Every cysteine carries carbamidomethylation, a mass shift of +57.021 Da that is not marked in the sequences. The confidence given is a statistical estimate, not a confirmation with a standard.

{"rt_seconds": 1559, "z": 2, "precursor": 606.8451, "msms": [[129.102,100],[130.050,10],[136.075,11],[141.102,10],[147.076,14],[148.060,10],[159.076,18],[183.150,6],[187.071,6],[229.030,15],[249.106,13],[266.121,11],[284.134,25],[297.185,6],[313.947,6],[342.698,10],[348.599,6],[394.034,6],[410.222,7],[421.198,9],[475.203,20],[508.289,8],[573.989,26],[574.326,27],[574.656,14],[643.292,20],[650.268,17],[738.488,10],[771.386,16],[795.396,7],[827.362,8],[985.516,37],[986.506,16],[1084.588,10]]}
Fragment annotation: 130.050: y1-H2O+, 148.060: y1+, 249.106: y2+, 475.203: y4+, 643.292: y6+, 738.488: b7+, 771.386: y7+, 985.516: y9+, 1084.588: y10+
Call: KVTIKPAPETE, confident, 99%
Modifications: none; Mass error: -0.4 ppm; Protein match: Complement C3 (C3, P01024); Protein's organism: Homo sapiens

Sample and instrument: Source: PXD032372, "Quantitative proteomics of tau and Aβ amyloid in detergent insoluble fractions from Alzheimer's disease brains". The analysed material came from Homo sapiens. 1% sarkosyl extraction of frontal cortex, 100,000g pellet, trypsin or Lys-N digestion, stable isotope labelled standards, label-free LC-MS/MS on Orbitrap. Recorded for this sample: material: frontal cortex; clinical group: Alzheimer's disease. The protease here was Lys-N. Setup: Orbitrap Eclipse, HCD.